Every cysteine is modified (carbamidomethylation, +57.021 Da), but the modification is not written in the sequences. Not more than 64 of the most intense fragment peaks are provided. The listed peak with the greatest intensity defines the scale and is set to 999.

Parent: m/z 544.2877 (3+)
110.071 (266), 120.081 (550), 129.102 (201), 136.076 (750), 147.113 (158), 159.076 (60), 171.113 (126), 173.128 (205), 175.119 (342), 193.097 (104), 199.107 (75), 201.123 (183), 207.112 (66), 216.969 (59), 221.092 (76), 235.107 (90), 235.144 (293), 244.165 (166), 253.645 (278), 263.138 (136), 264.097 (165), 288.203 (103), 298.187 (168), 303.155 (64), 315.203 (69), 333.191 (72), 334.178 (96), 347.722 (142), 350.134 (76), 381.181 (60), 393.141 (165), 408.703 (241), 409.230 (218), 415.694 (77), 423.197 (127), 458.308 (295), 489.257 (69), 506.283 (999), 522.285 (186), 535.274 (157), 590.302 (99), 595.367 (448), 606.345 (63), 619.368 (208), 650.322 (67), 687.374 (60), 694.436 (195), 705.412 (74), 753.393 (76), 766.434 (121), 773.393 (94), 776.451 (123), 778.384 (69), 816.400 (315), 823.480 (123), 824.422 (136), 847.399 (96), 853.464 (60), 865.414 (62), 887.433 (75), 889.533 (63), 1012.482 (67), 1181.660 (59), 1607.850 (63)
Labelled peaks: 506.283 -> y4, 120.081 -> F immonium, 175.119 -> y1, 253.645 -> y4++, 110.071 -> H immonium, 409.230 -> y3, 619.368 -> y5, 423.197 -> b4, 171.113 -> b2, 766.434 -> y6, 847.399 -> b8-H2O, 778.384 -> b7, 489.257 -> y4-NH3, 650.322 -> b6, 1012.482 -> b9, 865.414 -> b8, 381.181 -> b7-NH3++, 853.464 -> y7
Best hit: GLHDINQSFLPPHR
ID confidence: almost certain, 99%
Next best: n/a
Modified residues: none | Intensity explained: 36% | Bonds covered: 9 of 13 | Protein match: Acetyl-CoA hydrolase (A0A0F7SFX9) | Location: 188-201 | Species: Phaffia rhodozyma

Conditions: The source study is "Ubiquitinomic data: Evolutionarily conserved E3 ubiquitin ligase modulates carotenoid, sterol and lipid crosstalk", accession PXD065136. The sample is from Phaffia rhodozyma. Conditions of this sample: strain: CBS 6938; material: cells; time: 12 h culture; extract: K-ε-GG ubiquitin remnant peptide enrichment. Digestion enzyme: trypsin. These are HCD spectra acquired on Q Exactive HF-X.